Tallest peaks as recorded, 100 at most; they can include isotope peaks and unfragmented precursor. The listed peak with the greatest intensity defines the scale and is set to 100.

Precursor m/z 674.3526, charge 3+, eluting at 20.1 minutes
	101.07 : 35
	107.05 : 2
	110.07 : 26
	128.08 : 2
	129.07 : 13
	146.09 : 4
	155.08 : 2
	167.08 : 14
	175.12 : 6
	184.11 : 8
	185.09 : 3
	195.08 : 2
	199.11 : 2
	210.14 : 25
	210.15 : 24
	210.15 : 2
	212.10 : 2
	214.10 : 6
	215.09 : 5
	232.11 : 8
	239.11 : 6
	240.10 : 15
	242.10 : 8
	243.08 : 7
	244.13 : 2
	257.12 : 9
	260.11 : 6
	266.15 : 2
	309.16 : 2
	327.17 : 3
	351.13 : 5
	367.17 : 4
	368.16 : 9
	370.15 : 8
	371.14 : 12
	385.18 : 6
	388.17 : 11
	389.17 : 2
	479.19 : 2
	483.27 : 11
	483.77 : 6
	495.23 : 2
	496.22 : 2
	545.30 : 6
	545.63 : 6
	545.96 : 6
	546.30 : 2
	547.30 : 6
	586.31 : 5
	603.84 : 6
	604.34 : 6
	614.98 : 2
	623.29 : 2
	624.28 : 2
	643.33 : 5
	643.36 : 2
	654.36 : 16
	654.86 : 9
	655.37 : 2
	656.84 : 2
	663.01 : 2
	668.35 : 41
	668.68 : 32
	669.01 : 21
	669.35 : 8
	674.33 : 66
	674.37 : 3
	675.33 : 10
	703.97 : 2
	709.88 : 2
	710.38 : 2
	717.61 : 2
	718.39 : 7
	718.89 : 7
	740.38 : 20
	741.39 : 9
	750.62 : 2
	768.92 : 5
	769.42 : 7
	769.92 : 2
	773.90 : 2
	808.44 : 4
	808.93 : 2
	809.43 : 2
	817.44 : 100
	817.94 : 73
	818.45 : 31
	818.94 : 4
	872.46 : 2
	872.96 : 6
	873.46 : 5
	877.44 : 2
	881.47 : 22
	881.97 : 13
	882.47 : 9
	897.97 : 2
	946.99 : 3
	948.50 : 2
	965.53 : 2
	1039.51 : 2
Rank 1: QMQPTQTIQPPQPTGGRR
Match probability: 99%
Other contenders: nothing close
PTMs: none; Observed mass: 2020.036 Da; Order not fixed by the main ion series: P10-Q12, P13-R17
Interpreted peaks:
ion	m/z
a1	101.07
y1	175.12
int PT	199.11
a2	232.11
b2-18	242.10
b2-17	243.08
b2	260.11
int QPT-18	309.16
int QPT	327.17
b3-18	370.15
b3-17	371.14
b3	388.17
b3 13C	389.17
y9^2+	483.27
y9^2+ 13C	483.77
y15^3+	545.30
y15^3+ 13C	545.63
y15^3+ 13C2	545.96
y15^3+ 13C3	546.30
y10^2+	547.30
y11^2+	603.84
y11^2+ 13C	604.34
y6	643.36
y12^2+	654.36
y12^2+ 13C	654.86
y12^2+ 13C2	655.37
prec-18^3+	668.35
prec-18^3+ 13C	668.68
prec-18^3+ 13C2	669.01
prec-18^3+ 13C3	669.35
y13-17^2+	709.88
y13-17^2+ 13C	710.38
y13^2+	718.39
y13^2+ 13C	718.89
y14^2+	768.92
y14^2+ 13C	769.42
y14^2+ 13C2	769.92
y15-18^2+	808.44
y15-18^2+ 13C	808.93
y15^2+	817.44
y15^2+ 13C	817.94
y15^2+ 13C2	818.45
y15^2+ 13C3	818.94
y16-18^2+	872.46
y16-17^2+	872.96
y16-17^2+ 13C	873.46
y16^2+	881.47
y16^2+ 13C	881.97
y16^2+ 13C2	882.47
y17^2+	946.99
y9-17	948.50
y9	965.53

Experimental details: Sample source (organism): Homo sapiens. Conditions of this sample: strain: U2OS; material: cells; extract: SUMO-modified peptides enriched; method: Q Exactive HF, fractionated; fraction: fraction 6. The spectra were recorded with HCD fragmentation.